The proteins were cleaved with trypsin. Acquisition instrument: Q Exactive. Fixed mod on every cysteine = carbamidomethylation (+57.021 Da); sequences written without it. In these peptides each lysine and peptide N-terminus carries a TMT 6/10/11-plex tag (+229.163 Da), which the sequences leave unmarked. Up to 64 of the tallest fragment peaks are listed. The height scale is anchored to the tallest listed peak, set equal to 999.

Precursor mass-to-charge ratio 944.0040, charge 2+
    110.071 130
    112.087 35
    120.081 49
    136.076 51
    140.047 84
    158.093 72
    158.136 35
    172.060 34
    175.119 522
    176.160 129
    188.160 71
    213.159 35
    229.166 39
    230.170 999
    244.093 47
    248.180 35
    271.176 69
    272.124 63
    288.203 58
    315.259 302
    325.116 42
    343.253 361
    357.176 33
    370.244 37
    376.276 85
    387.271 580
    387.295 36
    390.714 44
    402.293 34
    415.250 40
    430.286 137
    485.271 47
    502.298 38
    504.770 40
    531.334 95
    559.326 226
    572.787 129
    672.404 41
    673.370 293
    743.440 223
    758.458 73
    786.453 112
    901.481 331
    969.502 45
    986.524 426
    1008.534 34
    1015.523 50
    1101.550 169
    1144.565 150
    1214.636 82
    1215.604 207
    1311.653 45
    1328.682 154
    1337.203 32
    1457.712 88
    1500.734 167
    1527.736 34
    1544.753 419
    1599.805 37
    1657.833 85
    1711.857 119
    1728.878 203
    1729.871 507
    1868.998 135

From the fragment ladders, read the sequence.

Taking the precursor at m/z 944.0040 with its charge of 2+, we get a neutral mass of 1885.993 Da.

y ladder from the C-terminus, baseline water + proton = 19.018:
y1 175.119: +156.101 = R
y2 288.203: +113.084 = L/I
y3 387.271: +99.068 = V
y4 502.298: +115.027 = D
y6 672.404: +170.106 = possibly A + V, or G + L/I (order not shown)
y7 743.440: +71.036 = A
y9 986.524: +243.084 = possibly D + Q, or E + N, or G + W (order not shown)
y10 1101.550: +115.026 = D
y11 1214.636: +113.086 = L/I
y13 1457.712: +243.076 = possibly D + Q, or E + N (order not shown)
y14 1544.753: +87.041 = S
Gap between the last y ion and the whole peptide (MH+): 342.25 = L/I with the terminal +229.16

The b series goes from the N-terminus, and its starting value is a proton (1.007):
b1 343.253: +342.246 = L/I with the terminal +229.16
b2 430.286: +87.033 = S
b3 559.326: +129.040 = E
b4 673.370: +114.044 = N
b5 786.453: +113.083 = L/I
b6 901.481: +115.028 = D
b7 1015.523: +114.042 = N
b8 1144.565: +129.042 = E
b9 1215.604: +71.039 = A
b10 1328.682: +113.078 = L/I
b12 1500.734: +172.052 = possibly D + G (order not shown)
b13 1599.805: +99.071 = V
Subtracting water and the last b ion from MH+: 269.19 = possibly L/I + R (order not shown)

Given the precursor mass, the b ion at 1328.682 and the y ion at 502.298 break bonds that are 57.03 apart: G

ISENIDNEAIGDVLR, calculated mass 1885.995 Da, is the peptide that was matched. The masses do not tell L from I, so that choice is not read from the ladders.

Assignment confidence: firm
Annotated peaks: 112.087 imm. R-NH3; 158.093 y1-NH3; 175.119 y1; 213.159 VL internal; 230.170 whole tag; 244.093 EN internal; 271.176 y2-NH3; 272.124 GDV internal; 288.203 y2; 315.259 a1; 343.253 b1; 357.176 ENI internal; 370.244 y3-NH3; 387.271 y3; 402.293 a2; 430.286 b2; 485.271 y4-NH3; 502.298 y4; 531.334 a3; 559.326 b3; 672.404 y6; 673.370 b4; 743.440 y7; 758.458 a5; 786.453 b5; 901.481 b6; 969.502 y9-NH3; 986.524 y9; 1015.523 b7; 1101.550 y10; 1144.565 b8; 1214.636 y11; 1215.604 b9; 1311.653 b10-NH3; 1328.682 b10; 1457.712 y13; 1500.734 b12; 1527.736 y14-NH3; 1544.753 y14; 1599.805 b13